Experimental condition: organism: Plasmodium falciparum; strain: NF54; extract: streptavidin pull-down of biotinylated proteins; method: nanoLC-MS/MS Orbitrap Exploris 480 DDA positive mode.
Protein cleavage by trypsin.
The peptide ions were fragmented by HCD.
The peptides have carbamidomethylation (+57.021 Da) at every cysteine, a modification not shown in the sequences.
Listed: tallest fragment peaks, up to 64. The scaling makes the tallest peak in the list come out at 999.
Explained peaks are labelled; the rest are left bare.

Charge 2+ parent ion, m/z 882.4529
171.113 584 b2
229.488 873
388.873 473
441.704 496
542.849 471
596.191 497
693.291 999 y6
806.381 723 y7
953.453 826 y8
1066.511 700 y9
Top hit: GLLGEEVLFLN(deam)DCVGK
ID confidence: probable, 85%
Other contenders: anything else - unlikely, 15%
Mods: deamidation on N11
Theoretical neutral mass: 1762.8811 Da
Precursor mass error: +5.7 ppm
Precursor neutral mass: 1762.891 Da
Order not shown by the fragments: G1-L2, L3-V7, N11-K16